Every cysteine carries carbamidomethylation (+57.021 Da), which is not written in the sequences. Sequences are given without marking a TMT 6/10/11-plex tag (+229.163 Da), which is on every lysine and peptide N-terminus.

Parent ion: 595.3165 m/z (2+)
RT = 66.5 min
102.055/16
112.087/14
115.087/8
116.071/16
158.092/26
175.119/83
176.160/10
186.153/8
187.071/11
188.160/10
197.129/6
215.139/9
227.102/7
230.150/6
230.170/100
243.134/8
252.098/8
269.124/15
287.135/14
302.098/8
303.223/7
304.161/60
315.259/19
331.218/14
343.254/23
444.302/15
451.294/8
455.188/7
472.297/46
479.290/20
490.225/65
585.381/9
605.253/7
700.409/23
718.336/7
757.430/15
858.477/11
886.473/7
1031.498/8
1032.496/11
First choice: LEIDGEER
ID confidence: 0.99
Next best: -
Modifications: only the fixed ones
Chemical formula: C47[13C]4H85N12[15N]O19
Mass error: -0.4 ppm
Backbone bonds with an ion: 7 of 7
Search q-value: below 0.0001
Protein: Serine/threonine-protein phosphatase 4 regulatory subunit 2 (PPP4R2r, Q9W2U4)
Protein positions: 215-222
Measured neutral mass: 1188.618 Da
Order taken from the database: none
Labelled peaks: 102.055 is imm. E; 112.087 is imm. R-NH3; 158.092 is y1-NH3; 175.119 is y1; 187.071 is int. GE; 215.139 is int. EI-CO; 230.170 is whole tag; 243.134 is int. EI; 287.135 is y2-NH3; 302.098 is int. DGE; 304.161 is y2; 315.259 is a1; 343.254 is b1; 444.302 is a2; 472.297 is b2; 490.225 is y4; 585.381 is b3; 605.253 is y5; 700.409 is b4; 718.336 is y6; 757.430 is b5; 858.477 is a6; 886.473 is b6

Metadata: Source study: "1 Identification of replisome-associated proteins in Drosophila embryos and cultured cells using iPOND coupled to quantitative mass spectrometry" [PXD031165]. Biological source: Drosophila melanogaster. EdU pulse (about 10 min) or thymidine chase (30 min), formaldehyde fixation, click biotinylation, streptavidin capture; trypsin digestion, TMT10plex labelling, MudPIT LC-MS/MS on Exploris 480 (embryos) or Q Exactive HF (S2 cells), Proteome Discoverer search results. The sample: material: whole embryos; time: 3-5 h after egg laying (post-MZT); extract: iPOND streptavidin pull-down of EdU-labelled nascent chromatin; multiplexed conditions: EdU pulse and thymidine chase replicates. The digestion used trypsin. For these spectra the fragmentation method was HCD.